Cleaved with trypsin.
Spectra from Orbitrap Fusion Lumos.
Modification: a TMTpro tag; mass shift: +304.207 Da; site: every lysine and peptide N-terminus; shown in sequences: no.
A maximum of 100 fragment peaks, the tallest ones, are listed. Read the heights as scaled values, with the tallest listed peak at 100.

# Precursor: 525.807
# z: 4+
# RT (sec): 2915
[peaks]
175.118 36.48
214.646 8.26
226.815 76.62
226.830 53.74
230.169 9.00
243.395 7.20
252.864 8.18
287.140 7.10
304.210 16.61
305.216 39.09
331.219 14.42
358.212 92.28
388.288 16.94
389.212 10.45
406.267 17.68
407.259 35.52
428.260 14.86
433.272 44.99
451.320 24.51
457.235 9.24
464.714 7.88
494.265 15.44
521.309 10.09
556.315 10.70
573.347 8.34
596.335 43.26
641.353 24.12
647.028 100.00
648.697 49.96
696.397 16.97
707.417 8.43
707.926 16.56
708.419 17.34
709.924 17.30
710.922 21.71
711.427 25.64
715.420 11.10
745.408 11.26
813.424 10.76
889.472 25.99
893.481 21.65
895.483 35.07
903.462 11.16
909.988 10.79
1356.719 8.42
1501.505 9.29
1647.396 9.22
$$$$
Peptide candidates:
* QYIEKDAALERR: confident, 99%
Modifications: only the fixed ones
Molecular formula: C80[13C]14H156N22[15N]4O27
Backbone bonds with an ion: 7 of 11
Neutral mass: 2099.199 Da
Residues the ladder does not order: E4-D6, L9-E10
Matched peaks:
  175.118 y1
  331.219 y2
  573.347 y4
  715.420 y6
  358.212 y6^2
  696.397 y9^2
  433.272 b1
  596.335 b2
  556.315 y4-NH3
  813.424 y7-NH3
  305.216 cleaved tag